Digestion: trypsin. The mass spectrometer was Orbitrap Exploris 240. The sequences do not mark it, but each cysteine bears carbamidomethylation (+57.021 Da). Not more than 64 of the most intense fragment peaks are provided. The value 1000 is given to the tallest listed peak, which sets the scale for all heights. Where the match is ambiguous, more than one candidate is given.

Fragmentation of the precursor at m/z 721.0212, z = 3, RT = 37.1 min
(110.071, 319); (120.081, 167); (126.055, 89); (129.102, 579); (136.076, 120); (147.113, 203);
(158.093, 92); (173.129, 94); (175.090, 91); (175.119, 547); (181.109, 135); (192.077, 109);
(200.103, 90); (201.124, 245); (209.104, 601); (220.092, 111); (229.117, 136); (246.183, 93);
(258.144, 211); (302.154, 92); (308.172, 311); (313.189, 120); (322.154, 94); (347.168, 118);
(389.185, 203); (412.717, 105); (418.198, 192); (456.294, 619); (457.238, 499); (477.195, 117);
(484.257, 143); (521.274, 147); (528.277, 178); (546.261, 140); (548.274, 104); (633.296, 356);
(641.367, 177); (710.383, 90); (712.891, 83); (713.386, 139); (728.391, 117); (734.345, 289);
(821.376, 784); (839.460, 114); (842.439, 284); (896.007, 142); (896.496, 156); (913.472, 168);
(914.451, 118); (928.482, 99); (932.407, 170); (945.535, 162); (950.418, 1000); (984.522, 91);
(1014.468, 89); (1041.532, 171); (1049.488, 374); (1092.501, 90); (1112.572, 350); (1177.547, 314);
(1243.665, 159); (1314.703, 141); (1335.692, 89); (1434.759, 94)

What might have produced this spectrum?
{"KAEGAALSNAAGAVESTSQAGDR": "high, 99%"}

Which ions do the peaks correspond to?
y1-NH3 at 158.093, internal LS-CO at 173.129, y1 at 175.119, internal QA at 200.103, internal LS at 201.124, internal VE at 229.117, internal GAAL at 313.189, y3 at 347.168, b9-H2O^2+ at 412.717, b5 at 457.238, b12^2+ at 521.274, b6 at 528.277, y5 at 546.261, b13-NH3^2+ at 548.274, y6 at 633.296, b7 at 641.367, b8-H2O at 710.383, b8 at 728.391, y7 at 734.345, y8 at 821.376, b9 at 842.439, b10 at 913.472, y9-H2O at 932.407, y9 at 950.418, b11 at 984.522, b12 at 1041.532, y10 at 1049.488, b13 at 1112.572, y12 at 1177.547

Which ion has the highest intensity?
Peak at m/z 950.418, assigned y9: the last 9 residues (ESTSQAGDR), charge 1+.